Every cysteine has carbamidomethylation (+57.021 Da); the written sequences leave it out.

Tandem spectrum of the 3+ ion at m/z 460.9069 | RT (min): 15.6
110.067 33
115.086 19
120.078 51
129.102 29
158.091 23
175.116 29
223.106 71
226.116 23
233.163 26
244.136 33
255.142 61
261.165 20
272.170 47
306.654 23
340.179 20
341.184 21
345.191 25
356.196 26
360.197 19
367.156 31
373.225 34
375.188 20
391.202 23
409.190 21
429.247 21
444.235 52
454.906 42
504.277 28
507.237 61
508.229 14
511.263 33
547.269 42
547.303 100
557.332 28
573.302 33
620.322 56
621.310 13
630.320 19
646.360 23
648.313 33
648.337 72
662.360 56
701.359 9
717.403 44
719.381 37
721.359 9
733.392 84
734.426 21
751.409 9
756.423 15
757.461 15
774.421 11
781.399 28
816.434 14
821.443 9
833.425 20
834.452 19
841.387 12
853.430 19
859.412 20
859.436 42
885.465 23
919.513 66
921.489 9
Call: DKFLSAATSSTPR
Match confidence: 0.99
PTMs: none
Monoisotopic mass: 1379.7045 Da
Intensity explained: 43%
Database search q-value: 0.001
Order not shown by the fragments: D1-F3, S5-A6
Assignments:
mz,ion
120.078,imm(F)
158.091,y_1-NH3+
175.116,y_1+
226.116,b_2-H2O+
244.136,b_4-NH3++
255.142,y_2-NH3+
261.165,FL internal
272.170,y_2+
356.196,y_3-NH3+
360.197,y_7++
373.225,y_3+
391.202,b_3+
454.906,precursor-H2O+++
504.277,b_4+
573.302,b_5-H2O+
630.320,y_6-H2O+
648.337,y_6+
662.360,b_6+
701.359,y_7-H2O+
719.381,y_7+
733.392,b_7+
816.434,b_8-H2O+
834.452,b_8+
859.436,y_9-H2O+
921.489,b_9+

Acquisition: Recorded for this sample: organism: Mycobacterium bovis BCG; medium: Sauton medium; extract: SDS-PAGE gel band, in-gel trypsin digest. The digesting enzyme was trypsin. Run on TripleTOF 5600.